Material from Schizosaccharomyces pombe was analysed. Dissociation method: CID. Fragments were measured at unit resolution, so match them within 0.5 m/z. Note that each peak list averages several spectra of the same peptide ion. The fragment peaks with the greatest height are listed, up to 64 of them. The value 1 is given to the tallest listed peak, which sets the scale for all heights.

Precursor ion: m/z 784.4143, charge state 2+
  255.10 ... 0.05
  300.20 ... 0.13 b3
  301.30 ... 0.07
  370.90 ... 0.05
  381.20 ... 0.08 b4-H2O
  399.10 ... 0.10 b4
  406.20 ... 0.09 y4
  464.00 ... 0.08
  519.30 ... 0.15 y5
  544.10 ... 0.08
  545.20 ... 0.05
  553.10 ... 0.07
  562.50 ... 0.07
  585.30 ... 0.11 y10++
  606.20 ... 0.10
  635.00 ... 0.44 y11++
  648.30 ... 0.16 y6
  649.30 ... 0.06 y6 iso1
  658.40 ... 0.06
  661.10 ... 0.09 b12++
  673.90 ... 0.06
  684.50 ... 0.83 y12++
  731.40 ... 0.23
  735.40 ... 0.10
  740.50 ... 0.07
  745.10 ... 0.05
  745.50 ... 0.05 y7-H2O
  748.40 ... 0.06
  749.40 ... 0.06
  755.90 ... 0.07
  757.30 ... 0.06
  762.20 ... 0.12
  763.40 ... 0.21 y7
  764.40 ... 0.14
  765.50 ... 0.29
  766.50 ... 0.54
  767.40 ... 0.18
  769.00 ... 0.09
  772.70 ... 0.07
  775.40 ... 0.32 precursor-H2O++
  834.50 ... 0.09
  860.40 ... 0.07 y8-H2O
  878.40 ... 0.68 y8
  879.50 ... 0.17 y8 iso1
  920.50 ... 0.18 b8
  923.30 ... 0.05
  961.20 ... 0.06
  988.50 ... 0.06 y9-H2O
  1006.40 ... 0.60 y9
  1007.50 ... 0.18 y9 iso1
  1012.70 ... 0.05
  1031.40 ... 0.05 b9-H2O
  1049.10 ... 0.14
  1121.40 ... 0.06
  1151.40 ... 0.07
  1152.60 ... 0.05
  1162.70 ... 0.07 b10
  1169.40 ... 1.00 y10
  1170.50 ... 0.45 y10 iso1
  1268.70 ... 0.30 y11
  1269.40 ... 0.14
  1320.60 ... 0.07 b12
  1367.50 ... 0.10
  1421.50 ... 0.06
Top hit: SIVVYKDDELSATK
How sure: very high, 99%
Chemical formula: C69H114N16O25; Monoisotopic mass: 1566.8141 Da; Explained intensity: 64%; Cleavages seen: 10 of 13; Order not fixed by the main ion series: S1-I2, S11-A12, T13-K14